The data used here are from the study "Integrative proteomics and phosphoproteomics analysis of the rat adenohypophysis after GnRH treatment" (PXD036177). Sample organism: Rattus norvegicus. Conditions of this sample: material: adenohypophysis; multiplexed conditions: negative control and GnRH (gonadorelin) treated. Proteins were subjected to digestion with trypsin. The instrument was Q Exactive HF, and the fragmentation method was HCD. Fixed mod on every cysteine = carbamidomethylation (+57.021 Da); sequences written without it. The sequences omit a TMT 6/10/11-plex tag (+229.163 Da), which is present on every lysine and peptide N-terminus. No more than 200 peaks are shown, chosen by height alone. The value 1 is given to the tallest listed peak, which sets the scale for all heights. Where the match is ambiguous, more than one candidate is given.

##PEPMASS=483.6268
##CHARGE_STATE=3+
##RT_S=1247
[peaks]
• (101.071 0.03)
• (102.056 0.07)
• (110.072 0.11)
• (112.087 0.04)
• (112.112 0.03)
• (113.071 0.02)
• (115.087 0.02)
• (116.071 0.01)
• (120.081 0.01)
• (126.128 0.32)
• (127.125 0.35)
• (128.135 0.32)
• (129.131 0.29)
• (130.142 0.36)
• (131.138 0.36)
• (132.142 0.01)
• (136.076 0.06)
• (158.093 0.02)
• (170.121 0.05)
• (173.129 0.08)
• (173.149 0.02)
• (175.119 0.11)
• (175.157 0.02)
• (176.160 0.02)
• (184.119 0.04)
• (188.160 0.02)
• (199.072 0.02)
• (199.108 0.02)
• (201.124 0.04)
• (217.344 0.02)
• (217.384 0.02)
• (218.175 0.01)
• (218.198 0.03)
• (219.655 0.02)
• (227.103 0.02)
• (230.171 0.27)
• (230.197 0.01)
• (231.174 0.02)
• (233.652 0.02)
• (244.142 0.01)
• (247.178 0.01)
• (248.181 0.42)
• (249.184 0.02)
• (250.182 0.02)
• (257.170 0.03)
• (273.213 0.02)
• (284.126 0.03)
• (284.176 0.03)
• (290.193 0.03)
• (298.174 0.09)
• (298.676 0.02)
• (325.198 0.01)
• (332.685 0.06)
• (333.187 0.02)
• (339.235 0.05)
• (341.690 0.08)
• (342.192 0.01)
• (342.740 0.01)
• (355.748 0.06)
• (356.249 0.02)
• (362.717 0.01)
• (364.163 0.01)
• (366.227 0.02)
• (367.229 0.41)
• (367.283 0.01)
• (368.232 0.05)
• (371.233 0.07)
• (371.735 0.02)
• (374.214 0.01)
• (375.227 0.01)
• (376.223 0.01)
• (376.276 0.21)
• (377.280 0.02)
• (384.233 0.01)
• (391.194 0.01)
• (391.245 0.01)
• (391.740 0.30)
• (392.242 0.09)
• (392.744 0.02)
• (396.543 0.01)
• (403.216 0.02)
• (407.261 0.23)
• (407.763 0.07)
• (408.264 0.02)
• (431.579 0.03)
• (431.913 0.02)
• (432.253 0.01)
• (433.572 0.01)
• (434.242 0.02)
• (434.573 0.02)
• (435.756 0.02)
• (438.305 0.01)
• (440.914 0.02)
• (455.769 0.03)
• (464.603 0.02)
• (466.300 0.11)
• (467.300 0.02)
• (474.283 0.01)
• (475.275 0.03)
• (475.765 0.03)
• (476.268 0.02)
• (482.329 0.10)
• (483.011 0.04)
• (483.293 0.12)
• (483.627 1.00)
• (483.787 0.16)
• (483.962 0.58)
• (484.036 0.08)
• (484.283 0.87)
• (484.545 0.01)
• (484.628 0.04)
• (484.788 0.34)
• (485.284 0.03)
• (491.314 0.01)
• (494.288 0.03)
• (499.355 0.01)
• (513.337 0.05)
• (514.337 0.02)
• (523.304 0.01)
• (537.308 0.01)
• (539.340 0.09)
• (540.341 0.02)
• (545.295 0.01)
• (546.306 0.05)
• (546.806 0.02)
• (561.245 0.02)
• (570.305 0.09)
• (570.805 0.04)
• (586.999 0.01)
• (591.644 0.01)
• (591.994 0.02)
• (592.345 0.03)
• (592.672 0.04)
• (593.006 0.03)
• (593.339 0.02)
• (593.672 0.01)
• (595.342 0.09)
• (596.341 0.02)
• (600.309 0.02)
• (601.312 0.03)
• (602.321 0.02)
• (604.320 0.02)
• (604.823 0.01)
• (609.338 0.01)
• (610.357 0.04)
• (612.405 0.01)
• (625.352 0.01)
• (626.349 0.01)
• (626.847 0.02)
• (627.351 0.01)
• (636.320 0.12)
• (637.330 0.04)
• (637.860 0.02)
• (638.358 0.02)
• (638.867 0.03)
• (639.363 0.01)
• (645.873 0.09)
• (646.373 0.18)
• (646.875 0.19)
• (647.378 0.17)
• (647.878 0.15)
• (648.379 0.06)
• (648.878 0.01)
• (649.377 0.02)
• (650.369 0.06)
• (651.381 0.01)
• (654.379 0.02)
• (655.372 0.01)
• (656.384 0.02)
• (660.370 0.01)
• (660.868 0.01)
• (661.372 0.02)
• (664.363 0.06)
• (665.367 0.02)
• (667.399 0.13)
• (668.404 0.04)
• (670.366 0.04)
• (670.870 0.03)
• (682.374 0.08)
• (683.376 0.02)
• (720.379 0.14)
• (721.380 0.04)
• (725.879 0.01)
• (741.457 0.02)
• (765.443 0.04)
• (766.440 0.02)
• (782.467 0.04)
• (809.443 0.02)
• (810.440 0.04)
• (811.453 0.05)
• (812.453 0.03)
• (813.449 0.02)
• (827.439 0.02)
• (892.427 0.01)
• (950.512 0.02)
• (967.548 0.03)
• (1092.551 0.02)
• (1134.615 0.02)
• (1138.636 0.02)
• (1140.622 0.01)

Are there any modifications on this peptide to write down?
No modification to report.

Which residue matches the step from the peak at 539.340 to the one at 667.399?
Taking the difference yields 128.059, in agreement with glutamine (Q), residue mass 128.059.

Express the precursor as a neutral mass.
From (m/z − 1.00728) × 3 we get 1447.859 Da.

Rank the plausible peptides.
IRPADQYK
Reliability: strong, 90%
Runners-up: none

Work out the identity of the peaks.
Imm-Q (101.071); Imm-R-NH3 (112.087); tag reporter (126.128); tag reporter (127.125); tag reporter (128.135); tag reporter (129.131); tag reporter (130.142); tag reporter (131.138); tag reporter 13C (132.142); Imm-Y (136.076); cleaved tag (230.171); cleaved tag 13C (231.174); b2++ (250.182); b3-NH3++ (290.193); y1 (376.276); y1 13C (377.280); b5++ (391.740); b5++ 13C (392.242); b5++ 13C2 (392.744); b6++ (455.769); y6++ (475.765); y6++ 13C (476.268); precursor+++ (483.627); precursor+++ 13C (483.962); b2 (499.355); b7++ (537.308); y2 (539.340); y2 13C (540.341); y7-NH3++ (545.295); y3-NH3 (650.369); y3 (667.399); y3 13C (668.404); b5-NH3 (765.443); b5-NH3 13C (766.440); b5 (782.467); y6 (950.512)

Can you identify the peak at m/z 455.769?
Ion b6++ is the peak at m/z 455.769: the first 6 residues (IRPADQ), charge 2+.

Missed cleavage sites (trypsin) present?
There are none.